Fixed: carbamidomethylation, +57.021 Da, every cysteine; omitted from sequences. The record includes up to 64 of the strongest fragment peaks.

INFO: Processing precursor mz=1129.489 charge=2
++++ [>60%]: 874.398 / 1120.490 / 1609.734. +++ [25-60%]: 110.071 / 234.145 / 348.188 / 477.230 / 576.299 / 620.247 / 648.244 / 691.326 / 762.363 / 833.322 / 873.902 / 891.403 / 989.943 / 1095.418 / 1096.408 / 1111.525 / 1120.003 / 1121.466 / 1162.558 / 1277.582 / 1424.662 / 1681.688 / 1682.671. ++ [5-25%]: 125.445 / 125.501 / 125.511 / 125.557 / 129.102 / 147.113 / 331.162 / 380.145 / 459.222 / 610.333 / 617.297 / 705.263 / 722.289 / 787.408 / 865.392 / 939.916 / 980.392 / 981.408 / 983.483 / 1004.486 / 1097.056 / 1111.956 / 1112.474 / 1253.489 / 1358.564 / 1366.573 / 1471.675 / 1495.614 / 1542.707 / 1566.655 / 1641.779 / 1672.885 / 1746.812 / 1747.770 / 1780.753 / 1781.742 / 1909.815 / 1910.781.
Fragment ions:
mz,ion
147.113,y1 +K
234.145,y2 +S
348.188,y3 +N
477.230,y4 +E
576.299,y5 +V
691.326,y6 +D
762.363,y7 +A
891.403,y8 +E
1004.486,y9 +I
1162.558,y11 +GT
1277.582,y12 +D
1424.662,y13 +F
1609.734,y15 +GQ
873.902,y16++ +H
989.943,y18++ +TM
380.145,b3 +YDT
648.244,b5 +MH
705.263,b6 +G
833.322,b7 +Q
980.392,b8 +F
1095.418,b9 +D
1253.489,b11 +GT
1366.573,b12 +I
1495.614,b13 +E
1566.655,b14 +A
1681.688,b15 +D
1780.753,b16 +V
129.102,y1-H2O
331.162,y3-NH3
459.222,y4-H2O
865.392,y16-NH3++
620.247,a5
110.071,imm H
874.398,y16++ isotope
1781.742,b16 isotope
Proposed sequence: YDTMHGQFDGTIEADVENSK isolated at M+1 (prob. 90%)
Modified residues: none; Chemical formula: C95H141N25O37S

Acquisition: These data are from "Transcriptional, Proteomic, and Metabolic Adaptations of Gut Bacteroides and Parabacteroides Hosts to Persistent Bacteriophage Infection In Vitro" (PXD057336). Protein cleavage by trypsin. Instrument: Orbitrap Exploris 480, HCD.